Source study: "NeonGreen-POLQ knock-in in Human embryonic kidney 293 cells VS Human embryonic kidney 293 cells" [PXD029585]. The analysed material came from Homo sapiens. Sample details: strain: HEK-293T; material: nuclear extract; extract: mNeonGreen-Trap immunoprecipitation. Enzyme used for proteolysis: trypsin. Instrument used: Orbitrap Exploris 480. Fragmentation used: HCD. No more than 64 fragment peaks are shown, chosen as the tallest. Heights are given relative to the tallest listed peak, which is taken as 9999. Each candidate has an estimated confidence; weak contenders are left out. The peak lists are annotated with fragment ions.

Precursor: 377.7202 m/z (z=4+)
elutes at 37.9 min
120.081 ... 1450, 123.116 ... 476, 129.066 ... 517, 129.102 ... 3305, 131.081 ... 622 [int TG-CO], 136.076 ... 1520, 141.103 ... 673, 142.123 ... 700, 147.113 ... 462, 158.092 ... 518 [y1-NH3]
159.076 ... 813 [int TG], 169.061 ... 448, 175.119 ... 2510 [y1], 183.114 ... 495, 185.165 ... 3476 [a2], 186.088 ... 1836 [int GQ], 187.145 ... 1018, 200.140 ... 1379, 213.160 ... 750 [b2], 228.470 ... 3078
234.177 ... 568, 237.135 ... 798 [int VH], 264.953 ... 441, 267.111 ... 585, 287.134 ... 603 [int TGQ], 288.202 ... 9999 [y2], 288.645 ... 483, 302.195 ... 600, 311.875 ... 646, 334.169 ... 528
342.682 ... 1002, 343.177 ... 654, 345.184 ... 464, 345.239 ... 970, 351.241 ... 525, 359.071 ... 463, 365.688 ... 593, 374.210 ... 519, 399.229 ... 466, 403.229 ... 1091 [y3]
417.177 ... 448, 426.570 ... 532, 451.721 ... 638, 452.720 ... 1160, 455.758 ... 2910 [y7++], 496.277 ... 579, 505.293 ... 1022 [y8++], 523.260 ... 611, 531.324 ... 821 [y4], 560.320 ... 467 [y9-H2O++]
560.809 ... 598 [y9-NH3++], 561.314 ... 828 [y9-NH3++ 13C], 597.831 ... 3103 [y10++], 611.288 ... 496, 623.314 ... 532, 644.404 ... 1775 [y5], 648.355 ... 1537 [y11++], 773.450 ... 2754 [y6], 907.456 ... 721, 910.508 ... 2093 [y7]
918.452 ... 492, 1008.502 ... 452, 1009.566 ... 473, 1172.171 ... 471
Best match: VLTGQVHELKDLR (confidence 99%)
Modifications: none | Elemental formula: C66H114N20O20 | Theoretical neutral mass: 1506.8518 Da | Share of listed intensity explained: 56% | From protein: Ceramide synthase 1 (CERS1, P27544) | Position in protein: 309-321 | Protein's organism: Homo sapiens | Precursor neutral mass: 1506.852 Da | Order not fixed by the main ion series: V1-L2, G4-Q5